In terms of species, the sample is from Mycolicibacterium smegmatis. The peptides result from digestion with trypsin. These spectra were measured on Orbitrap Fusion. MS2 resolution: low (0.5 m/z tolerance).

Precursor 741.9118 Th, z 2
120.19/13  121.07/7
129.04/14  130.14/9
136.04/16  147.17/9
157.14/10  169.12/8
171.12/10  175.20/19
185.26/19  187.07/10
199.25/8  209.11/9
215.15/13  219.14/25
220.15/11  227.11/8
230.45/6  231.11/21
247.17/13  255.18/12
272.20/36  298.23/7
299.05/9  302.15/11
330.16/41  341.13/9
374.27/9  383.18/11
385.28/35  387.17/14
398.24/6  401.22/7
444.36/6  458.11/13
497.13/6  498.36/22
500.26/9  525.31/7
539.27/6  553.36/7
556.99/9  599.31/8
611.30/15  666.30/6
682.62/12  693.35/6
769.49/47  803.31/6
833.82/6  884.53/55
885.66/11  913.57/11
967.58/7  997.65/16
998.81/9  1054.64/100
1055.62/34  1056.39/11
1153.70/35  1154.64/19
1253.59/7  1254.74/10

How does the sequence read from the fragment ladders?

The 2+ precursor at m/z 741.9118 corresponds to a neutral mass of 1481.809 Da.

y series, reading in from the C-terminus, initial value water plus a proton (19.018):
y1 175.20: +156.18 = R
y2 272.20: +97.00 = P
y3 385.28: +113.08 = L/I
y4 498.36: +113.08 = L/I
y5 611.30: +112.94 = L/I
y6 682.62: +71.32 = A
y7 769.49: +86.87 = S
y8 884.53: +115.04 = D
y9 997.65: +113.12 = L/I
y10 1054.64: +56.99 = G
y11 1153.70: +99.06 = V
Subtracting the last y ion from MH+: 329.12 = a gap (residues unknown)

In the b series, reading runs from the N-terminus and begins at a proton (1.007):
b2 231.11: +230.10 = a gap (could be D + D, or E + T, or M + V, in either order)
b3 330.16: +99.05 = V
b(n) 599.31: +269.15 = a gap (could be L/I + R, in either order)

These steps get as far as <230.10>VVGLDSALLLPR, leaving the gaps open. Read L as L or I.

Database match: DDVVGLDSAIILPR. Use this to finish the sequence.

Gap 230.10 -> DD (230.054)
Total: 1481.809 Da calculated, 1481.809 Da from the precursor.

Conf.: very strong, 99%
Interpreted peaks: 157.14 y1-H2O, 175.20 y1, 231.11 b2, 255.18 y2-NH3, 272.20 y2, 302.15 a3, 330.16 b3, 385.28 y3, 401.22 a4, 498.36 y4, 599.31 b6, 611.30 y5, 682.62 y6, 769.49 y7, 884.53 y8, 885.66 y8 isotope, 967.58 b10-H2O, 997.65 y9, 998.81 y9 isotope, 1054.64 y10, 1055.62 y10 isotope, 1153.70 y11, 1154.64 y11 isotope